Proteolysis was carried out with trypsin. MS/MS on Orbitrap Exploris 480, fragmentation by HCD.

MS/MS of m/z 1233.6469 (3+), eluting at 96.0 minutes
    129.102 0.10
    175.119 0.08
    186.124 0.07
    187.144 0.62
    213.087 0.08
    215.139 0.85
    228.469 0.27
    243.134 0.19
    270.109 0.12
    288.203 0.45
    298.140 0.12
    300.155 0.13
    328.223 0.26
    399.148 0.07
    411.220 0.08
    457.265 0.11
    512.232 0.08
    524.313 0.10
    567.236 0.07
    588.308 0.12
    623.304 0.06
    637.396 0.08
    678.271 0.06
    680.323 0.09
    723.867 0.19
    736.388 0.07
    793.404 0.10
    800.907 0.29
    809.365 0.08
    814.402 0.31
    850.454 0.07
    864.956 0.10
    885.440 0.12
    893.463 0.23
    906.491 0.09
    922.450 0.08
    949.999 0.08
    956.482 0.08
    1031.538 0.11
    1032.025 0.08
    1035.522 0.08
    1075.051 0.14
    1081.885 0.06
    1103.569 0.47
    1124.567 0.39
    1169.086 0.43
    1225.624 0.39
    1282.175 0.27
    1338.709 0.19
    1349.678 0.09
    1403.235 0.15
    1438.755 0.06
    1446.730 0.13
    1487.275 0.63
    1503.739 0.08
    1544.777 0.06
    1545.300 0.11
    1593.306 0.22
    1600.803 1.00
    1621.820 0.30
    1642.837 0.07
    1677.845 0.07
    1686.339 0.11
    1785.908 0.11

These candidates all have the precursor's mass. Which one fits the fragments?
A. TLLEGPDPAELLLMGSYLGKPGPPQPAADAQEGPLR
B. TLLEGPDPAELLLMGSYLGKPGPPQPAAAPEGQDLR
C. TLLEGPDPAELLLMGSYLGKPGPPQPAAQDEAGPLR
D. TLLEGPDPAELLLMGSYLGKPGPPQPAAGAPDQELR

Answer: B
Count the b and y ions that match: 32 for A, 34 for B, 32 for C and 32 for D.

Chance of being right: 0.99
Identified fragments:
mz,ion
175.119,y1
288.203,y2
588.308,y5
814.402,y7
885.440,y8
956.482,y9
1124.567,y11
1349.678,y13
1446.730,y14
723.867,y14^2+
1503.739,y15
1600.803,y16
800.907,y16^2+
864.956,y17^2+
1785.908,y18
893.463,y18^2+
949.999,y19^2+
1031.538,y20^2+
1075.051,y21^2+
1103.569,y22^2+
1169.086,y23^2+
1225.624,y24^2+
1282.175,y25^2+
1338.709,y26^2+
1403.235,y27^2+
1438.755,y28^2+
1487.275,y29^2+
1544.777,y30^2+
1593.306,y31^2+
1621.820,y32^2+
1686.339,y33^2+
215.139,b2
328.223,b3
457.265,b4
1677.845,y33-17^2+
187.144,a2
186.124,internal-GK
213.087,internal-PD
243.134,internal-LE
270.109,internal-GPD
298.140,internal-PAE
300.155,internal-LEG
399.148,internal-EGPD
411.220,internal-PAEL
623.304,internal-PDPAEL